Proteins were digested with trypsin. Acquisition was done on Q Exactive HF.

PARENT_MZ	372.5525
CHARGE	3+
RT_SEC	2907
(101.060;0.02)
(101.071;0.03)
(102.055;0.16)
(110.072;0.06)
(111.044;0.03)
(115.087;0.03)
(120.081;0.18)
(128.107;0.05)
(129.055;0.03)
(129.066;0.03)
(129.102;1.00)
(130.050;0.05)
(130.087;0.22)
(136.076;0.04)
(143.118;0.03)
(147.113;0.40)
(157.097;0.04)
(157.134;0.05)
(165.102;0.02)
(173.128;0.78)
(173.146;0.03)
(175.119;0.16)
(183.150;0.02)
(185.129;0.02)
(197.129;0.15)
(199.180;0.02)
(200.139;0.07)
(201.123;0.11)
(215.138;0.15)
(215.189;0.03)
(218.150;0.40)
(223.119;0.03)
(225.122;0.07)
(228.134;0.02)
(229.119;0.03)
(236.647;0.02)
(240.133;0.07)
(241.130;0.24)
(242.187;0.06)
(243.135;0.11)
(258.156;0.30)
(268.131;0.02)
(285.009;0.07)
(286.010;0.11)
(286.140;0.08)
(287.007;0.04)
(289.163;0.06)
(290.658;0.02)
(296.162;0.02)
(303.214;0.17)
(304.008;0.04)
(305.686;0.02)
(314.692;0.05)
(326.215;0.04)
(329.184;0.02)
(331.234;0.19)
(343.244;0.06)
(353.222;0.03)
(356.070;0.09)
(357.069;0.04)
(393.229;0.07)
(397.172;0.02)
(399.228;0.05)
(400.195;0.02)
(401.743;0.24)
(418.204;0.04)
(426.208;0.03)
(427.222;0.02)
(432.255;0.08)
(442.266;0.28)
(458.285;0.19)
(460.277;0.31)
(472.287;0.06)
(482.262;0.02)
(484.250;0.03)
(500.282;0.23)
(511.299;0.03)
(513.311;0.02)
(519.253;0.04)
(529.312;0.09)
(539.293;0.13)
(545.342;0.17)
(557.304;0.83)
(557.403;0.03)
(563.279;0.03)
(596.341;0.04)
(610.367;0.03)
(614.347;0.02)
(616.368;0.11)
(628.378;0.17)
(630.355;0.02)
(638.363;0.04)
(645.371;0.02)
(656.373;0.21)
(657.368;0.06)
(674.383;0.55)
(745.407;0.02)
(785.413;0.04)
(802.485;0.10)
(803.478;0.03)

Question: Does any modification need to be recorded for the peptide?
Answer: No, none to report.

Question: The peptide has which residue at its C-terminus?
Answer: Lysine, written K.

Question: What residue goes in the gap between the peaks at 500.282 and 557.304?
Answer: For a gap of 57.022, the match is glycine (G), with residue mass 57.021.

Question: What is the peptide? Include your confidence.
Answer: TRIEGVELAK (secure)

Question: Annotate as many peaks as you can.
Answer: 147.113 -> y1 +K, 218.150 -> y2 +A, 331.234 -> y3 +L, 460.277 -> y4 +E, 616.368 -> y6 +GV, 745.407 -> y7 +E, 258.156 -> b2 +TR, 500.282 -> b4 +IE, 557.304 -> b5 +G, 656.373 -> b6 +V, 785.413 -> b7 +E, 129.102 -> y1-H2O, 130.087 -> y1-NH3, 200.139 -> y2-H2O, 201.123 -> y2-NH3, 442.266 -> y4-H2O, 241.130 -> b2-NH3, 539.293 -> b5-H2O, 638.363 -> b6-H2O, 343.244 -> a3, 472.287 -> a4, 529.312 -> a5, 628.378 -> a6, 268.131 -> EGV-H2O internal, 286.140 -> EGV internal, 102.055 -> immonium E

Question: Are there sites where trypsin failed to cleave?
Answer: missed=1; after R2.

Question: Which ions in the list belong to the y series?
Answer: y1, y2, y3, y4, y6 and y7.